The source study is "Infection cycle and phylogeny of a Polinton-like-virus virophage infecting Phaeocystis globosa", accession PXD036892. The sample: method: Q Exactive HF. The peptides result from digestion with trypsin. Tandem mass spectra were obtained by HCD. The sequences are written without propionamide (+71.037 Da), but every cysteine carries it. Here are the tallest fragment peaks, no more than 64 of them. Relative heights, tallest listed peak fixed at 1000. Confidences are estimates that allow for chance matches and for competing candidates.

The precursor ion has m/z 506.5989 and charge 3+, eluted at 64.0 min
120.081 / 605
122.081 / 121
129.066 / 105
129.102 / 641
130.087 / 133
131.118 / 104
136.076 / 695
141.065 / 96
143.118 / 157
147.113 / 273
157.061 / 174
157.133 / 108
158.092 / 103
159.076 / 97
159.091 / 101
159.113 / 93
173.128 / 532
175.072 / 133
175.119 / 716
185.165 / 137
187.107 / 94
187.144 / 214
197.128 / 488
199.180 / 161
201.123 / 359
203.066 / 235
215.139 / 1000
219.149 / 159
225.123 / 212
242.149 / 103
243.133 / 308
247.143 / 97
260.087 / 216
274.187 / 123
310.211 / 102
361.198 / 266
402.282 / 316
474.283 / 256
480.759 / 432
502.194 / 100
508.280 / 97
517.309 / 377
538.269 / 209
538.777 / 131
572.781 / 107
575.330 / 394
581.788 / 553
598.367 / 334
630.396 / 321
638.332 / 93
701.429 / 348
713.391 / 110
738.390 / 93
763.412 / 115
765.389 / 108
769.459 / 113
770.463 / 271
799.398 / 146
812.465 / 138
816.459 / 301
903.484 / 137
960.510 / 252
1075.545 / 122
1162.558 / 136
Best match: ELISN[Deamidated]GSDALDKVR
Confidence: firm, 99%
Mods: deamidation on N5
Calculated mass: 1516.7733 Da
Matched intensity: 50%
Backbone bonds with an ion: 12 of 13
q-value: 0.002
Protein: Histidine kinase/HSP90-like ATPase domain-containing protein (PANT1444_LOCUS7623, A0A7S0EG96)
Position in protein: 97-110
Fragment ions:
| m/z | ion |
|---|---|
| 215.139 | a2 |
| 175.119 | y1 |
| 581.788 | y11²⁺ |
| 173.128 | int. IS-CO |
| 480.759 | y9²⁺ |
| 517.309 | y4 |
| 201.123 | int. IS |
| 701.429 | y6 |
| 630.396 | y5 |
| 402.282 | y3 |
| 243.133 | b2 |
| 816.459 | y7 |
| 960.510 | y9 |
| 203.066 | int. SN[Deamidated] |
| 260.087 | int. SN[Deamidated]G |
| 225.123 | b2-H2O |
| 538.269 | y10²⁺ |
| 903.484 | y8 |
| 1162.558 | y11 |
| 175.072 | int. SN[Deamidated]-CO |
| 274.187 | y2 |
| 1075.545 | y10 |
| 572.781 | y11-H2O²⁺ |
| 158.092 | y1-NH3 |
| 638.332 | y12²⁺ |